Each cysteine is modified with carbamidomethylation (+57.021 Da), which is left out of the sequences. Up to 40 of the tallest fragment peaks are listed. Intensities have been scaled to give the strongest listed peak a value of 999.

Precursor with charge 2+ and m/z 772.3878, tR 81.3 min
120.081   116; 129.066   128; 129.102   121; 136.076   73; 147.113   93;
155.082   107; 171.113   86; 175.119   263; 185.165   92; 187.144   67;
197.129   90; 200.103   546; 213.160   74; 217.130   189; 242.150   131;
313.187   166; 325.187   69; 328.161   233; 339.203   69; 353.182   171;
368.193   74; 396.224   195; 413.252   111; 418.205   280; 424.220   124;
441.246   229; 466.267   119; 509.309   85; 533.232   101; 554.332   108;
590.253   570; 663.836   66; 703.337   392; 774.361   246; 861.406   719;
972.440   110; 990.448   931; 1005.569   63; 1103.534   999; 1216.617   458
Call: GAAQLLESALGDQDR, probability 99%
Chemical formula: C63H106N20O25
Explained intensity: 76%
Bond coverage: 11 of 14
Precursor neutral mass: 1542.761 Da
Ions assigned:
m/z 175.119: y1
m/z 418.205: y3
m/z 533.232: y4
m/z 590.253: y5
m/z 703.337: y6
m/z 861.406: y8
m/z 990.448: y9
m/z 1103.534: y10
m/z 1216.617: y11
m/z 129.066: b2
m/z 200.103: b3
m/z 328.161: b4
m/z 441.246: b5
m/z 554.332: b6
m/z 972.440: y9-H2O
m/z 663.836: y12-H2O²⁺
m/z 424.220: b5-NH3
m/z 413.252: a5
m/z 171.113: int. LG
m/z 242.150: int. QL
m/z 313.187: int. AQL

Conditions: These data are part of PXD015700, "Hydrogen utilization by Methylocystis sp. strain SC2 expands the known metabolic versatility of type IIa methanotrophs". This sample is of Methylocystis hydrogenophila origin. Conditions of this sample: strain: SC2; material: cells. Enzymatic digestion was performed using trypsin. Instrument used: Q Exactive.